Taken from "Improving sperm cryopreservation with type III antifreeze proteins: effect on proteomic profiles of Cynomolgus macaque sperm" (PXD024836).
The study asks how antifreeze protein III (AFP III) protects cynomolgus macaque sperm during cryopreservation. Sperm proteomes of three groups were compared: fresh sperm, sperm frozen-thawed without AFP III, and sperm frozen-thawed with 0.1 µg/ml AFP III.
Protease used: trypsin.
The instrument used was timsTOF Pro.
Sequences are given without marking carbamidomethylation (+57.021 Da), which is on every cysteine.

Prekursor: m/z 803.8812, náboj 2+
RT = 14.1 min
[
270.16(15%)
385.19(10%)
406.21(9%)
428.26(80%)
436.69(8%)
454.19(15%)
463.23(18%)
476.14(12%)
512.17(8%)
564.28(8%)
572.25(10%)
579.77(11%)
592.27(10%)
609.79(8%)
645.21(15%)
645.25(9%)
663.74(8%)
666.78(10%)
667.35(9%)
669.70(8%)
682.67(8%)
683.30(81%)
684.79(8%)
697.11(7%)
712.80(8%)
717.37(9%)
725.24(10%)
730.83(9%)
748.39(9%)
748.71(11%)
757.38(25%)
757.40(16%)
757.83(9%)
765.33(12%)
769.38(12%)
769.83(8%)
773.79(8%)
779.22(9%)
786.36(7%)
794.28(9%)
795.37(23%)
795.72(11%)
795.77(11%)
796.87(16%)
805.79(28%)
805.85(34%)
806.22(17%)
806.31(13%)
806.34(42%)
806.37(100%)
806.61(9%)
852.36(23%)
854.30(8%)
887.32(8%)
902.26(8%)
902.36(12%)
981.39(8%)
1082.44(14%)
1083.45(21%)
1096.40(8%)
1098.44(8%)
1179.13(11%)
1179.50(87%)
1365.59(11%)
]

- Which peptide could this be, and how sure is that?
  KIWPTECQTGQMK (high)

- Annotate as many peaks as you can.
  406.21 y3, 428.26 b3, 463.23 y4, 564.28 y5, 592.27 b10-H2O^2, 683.30 y11^2, 730.83 b12^2, 795.37 precursor-NH3^2, 852.36 y7, 981.39 y8, 1082.44 y9, 1179.50 y10, 1365.59 y11

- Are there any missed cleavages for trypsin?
  Total missed: 1 (after K1).